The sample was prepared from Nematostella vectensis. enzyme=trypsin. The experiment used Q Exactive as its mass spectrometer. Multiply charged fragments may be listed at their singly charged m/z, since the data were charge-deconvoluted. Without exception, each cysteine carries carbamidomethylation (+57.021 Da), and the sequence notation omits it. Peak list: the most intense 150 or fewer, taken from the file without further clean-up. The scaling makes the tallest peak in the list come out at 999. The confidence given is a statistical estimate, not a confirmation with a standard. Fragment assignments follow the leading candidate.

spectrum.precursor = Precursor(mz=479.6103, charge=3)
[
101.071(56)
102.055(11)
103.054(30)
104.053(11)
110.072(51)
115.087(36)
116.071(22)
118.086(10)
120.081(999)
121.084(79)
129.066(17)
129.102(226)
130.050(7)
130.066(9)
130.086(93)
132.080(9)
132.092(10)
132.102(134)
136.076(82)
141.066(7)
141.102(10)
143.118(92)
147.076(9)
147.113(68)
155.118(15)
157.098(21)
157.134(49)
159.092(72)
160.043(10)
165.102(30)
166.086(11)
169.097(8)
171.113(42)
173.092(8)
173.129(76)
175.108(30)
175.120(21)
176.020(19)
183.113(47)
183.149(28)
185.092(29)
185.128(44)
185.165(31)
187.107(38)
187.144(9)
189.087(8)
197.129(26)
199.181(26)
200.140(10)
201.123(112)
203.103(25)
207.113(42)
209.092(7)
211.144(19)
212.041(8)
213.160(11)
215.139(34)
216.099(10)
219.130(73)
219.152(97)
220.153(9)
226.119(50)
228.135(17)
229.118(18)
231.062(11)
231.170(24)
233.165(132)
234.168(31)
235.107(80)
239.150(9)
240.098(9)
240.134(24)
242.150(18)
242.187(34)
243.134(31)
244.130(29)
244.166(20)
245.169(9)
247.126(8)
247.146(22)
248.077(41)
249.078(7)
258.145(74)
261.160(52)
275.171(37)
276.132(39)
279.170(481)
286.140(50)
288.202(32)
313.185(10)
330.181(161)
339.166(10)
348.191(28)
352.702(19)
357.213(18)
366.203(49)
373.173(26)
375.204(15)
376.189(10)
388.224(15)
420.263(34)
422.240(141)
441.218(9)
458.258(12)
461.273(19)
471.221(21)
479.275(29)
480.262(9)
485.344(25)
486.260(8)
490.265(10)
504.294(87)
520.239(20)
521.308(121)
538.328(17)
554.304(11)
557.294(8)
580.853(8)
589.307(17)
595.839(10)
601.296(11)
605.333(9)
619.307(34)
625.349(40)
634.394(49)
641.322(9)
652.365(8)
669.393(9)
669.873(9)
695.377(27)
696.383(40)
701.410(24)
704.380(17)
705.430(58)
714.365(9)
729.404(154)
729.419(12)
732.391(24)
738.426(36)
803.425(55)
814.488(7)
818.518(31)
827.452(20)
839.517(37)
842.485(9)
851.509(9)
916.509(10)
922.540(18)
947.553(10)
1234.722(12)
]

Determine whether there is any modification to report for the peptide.
No, there is none to report.

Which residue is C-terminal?
The residue is lysine (K).

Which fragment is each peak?
147.113: y1 +K, 275.171: y2 +Q, 422.240: y3 +F, 521.308: y4 +V, 261.160: y4++, 634.394: y5 +L, 705.430: y6 +A, 818.518: y7 +I, 947.553: y8 +E, 538.328: y9++ +K, 595.839: y10++ +D, 247.146: b2 +VF, 490.265: b4 +DK, 619.307: b5 +E, 732.391: b6 +I, 803.425: b7 +A, 916.509: b8 +L, 129.102: y1-H2O, 130.086: y1-NH3, 258.145: y2-NH3, 601.296: b5-H2O, 219.152: a2, 373.173: int. DKE, 375.204: int. VFQ, 520.239: int. FDKE, 101.071: imm(Q), 102.055: imm(E), 120.081: imm(F), 121.084: imm(F) iso1, 220.153: a2 iso1

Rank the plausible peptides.
VFDKEIALVFQK, probability 99%

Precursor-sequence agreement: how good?
The error is +1.1 ppm, given a calculated m/z of 479.6098.